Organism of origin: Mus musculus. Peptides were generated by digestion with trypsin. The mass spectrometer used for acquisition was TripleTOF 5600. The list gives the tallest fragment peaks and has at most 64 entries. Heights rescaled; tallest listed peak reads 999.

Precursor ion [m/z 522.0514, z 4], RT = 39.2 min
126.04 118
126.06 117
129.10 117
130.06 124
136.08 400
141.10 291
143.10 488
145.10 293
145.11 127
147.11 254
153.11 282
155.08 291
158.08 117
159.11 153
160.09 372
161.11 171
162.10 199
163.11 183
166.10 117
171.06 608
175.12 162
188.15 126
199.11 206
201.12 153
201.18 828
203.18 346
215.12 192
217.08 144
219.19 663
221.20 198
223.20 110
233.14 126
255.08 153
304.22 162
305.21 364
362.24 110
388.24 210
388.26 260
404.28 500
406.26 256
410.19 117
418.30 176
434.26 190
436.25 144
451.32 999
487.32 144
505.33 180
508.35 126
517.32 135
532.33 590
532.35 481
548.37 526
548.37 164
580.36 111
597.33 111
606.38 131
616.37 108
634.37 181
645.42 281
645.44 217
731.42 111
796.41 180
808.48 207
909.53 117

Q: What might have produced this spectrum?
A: (itraq8)-VQIYTADISEIPK(itraq8) - 0.99

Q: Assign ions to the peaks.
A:
136.08	Imm-Y
305.21	intact tag
404.28	b_1
451.32	y_1
532.33	b_2
548.37	y_2
645.42	b_3
808.48	b_4
909.53	b_5

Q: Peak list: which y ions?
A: y1 and y2.

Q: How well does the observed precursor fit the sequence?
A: -10.2 ppm, based on a calculated m/z of 522.0567.

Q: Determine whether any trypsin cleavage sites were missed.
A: None were missed.

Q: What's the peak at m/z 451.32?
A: The peak at m/z 451.32 is the ion y_1, which here means the last residue (K), charge 1+.